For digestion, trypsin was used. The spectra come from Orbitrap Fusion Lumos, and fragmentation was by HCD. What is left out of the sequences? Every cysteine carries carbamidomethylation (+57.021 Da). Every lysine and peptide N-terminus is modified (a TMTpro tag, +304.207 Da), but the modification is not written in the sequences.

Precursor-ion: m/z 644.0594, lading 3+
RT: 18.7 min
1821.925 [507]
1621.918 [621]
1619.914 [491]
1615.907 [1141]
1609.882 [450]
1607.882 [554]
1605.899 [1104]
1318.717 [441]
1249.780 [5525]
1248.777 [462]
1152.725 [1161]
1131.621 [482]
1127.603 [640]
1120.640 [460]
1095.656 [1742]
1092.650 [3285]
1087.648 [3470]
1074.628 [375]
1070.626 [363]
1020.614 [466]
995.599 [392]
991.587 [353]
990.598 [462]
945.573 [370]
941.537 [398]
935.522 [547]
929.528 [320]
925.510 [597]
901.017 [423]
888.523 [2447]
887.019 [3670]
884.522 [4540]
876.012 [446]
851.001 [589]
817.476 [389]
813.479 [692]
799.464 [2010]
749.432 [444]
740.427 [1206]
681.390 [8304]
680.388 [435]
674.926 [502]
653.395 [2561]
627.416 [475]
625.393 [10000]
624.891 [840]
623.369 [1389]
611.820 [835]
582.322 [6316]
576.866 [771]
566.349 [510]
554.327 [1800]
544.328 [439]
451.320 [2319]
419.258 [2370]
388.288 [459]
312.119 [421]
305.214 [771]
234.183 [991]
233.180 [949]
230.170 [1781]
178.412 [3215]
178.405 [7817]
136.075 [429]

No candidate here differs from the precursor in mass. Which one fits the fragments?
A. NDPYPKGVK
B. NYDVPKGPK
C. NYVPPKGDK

Best fit: C
Matched fragment ions of the b and y series: 3 for A, 5 for B and 12 for C.

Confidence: very high, 99%
Matched peaks: {"y1": 451.320, "y2": 566.349, "y3": 623.369, "y5": 1152.725, "y5^2+": 576.866, "y6": 1249.780, "y6^2+": 625.393, "y7^2+": 674.926, "b1": 419.258, "b2": 582.322, "b3": 681.390, "b8^2+": 740.427, "a2": 554.327, "a3": 653.395, "int PPK": 627.416, "int PPKGD": 799.464, "Imm-Y": 136.075, "tag ion": 305.214}